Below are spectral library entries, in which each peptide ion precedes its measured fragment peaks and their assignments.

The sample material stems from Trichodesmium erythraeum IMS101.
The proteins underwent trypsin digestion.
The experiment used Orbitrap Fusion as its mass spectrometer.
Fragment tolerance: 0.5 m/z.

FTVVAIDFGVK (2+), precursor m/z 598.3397
129.1 10 y1-H2O
130.2 11
138.1 7
147.1 14 y1
157.1 12
158.0 24
171.1 23
173.2 11
175.1 7
176.0 39
185.1 7
186.1 7
199.1 20
201.2 28
221.1 27 a2
226.1 8
231.1 72 b2-H2O
232.1 9
233.2 11
249.1 24 b2
261.1 7
270.2 10
272.2 8
285.1 13 y3-H2O
298.0 7
300.1 8
303.2 24 y3
309.2 8
313.3 15
320.2 20 a3
327.2 25
328.2 8
330.1 37 b3-H2O
332.2 8
355.2 8
391.2 7
395.3 7
399.1 7
401.2 9
411.2 11
419.2 14 a4
433.2 11 y4-NH3
450.2 64 y4
456.3 8
490.2 13
504.2 18
505.2 9
518.2 10 b5
565.3 32 y5
574.3 7
575.3 9
589.3 11 parent-H2O²⁺
603.3 17
678.3 40 y6
679.4 8 y6 isotope
749.4 100 y7
750.4 35 y7 isotope
848.5 63 y8
849.5 39 y8 isotope
850.3 8
947.5 26 y9
948.5 15 y9 isotope
1048.6 8 y10
1098.5 15
ID confidence: near certain, 99%

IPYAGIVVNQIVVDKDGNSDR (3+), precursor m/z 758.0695
136.1 60 Imm-Y
159.1 23
175.1 29 y1
226.1 30
233.1 58
243.0 30
261.1 33
313.3 26
332.1 35 y6²⁺
341.1 39
343.1 20
389.1 30
429.1 23
441.2 22
442.2 20
459.2 22
469.2 24
470.2 23
474.3 22
502.3 33 b5
548.2 75 y5
549.3 32 y5 isotope
587.3 27 a6
597.2 25 b6-H2O
601.3 31
663.3 26 y6
664.2 23
700.4 21
708.1 26
712.8 20
714.5 30 b7
731.4 22
732.0 21
736.0 40
775.2 24
780.4 25 y14²⁺
780.9 20
791.3 65 y7
792.3 32 y7 isotope
814.4 33
829.4 24 y15²⁺
829.9 22
830.4 26
873.5 24
906.4 64 y8
907.3 31 y8 isotope
914.9 24 y17²⁺
915.4 28
936.3 24
937.4 21
949.9 30
950.4 42 y18²⁺
951.0 29
1005.4 68 y9
1006.4 49 y9 isotope
1007.4 31
1031.9 21 y19²⁺
1032.4 25
1104.5 100 y10
1105.5 85 y10 isotope
1217.5 41 y11
1218.6 54
1459.7 25 y13
1460.7 34
ID confidence: near certain, 99%